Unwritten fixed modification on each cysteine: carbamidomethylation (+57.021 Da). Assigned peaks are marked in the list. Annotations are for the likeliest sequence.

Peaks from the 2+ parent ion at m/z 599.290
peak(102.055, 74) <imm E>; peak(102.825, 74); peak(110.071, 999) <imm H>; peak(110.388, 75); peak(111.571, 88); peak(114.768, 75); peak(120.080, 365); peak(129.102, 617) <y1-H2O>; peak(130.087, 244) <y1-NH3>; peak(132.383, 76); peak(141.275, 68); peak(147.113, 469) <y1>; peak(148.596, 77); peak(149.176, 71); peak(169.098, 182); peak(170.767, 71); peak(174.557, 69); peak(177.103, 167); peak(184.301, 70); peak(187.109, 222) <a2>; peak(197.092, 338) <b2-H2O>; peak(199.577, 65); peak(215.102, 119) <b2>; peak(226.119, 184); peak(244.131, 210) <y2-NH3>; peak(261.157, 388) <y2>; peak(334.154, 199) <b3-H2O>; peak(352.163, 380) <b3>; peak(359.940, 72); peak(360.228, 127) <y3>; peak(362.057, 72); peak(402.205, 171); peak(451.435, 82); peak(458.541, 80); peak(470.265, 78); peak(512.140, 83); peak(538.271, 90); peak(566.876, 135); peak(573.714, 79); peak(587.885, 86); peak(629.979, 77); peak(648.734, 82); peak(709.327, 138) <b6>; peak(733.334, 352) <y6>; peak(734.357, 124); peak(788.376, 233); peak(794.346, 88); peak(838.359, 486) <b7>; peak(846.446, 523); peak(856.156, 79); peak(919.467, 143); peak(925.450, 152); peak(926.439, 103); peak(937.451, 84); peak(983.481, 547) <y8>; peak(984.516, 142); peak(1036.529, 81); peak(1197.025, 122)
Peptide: (ac)-TAHLDEEVNK - 99%
Mods: acetylation on the N-terminus
Elemental formula: C50H80N14O20
Theoretical neutral mass: 1196.5673 Da
Intensity explained: 55%
Backbone bonds with an ion: 7 of 9
Protein's organism: Homo sapiens
Observed mass: 1196.565 Da
Order not fixed by the main ion series: T1-A2, D5-E6

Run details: The sample derives from Homo sapiens. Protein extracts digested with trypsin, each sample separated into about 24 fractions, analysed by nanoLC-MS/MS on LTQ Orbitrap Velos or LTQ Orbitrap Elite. Proteins were subjected to digestion with trypsin. Note that fragmentation was by HCD.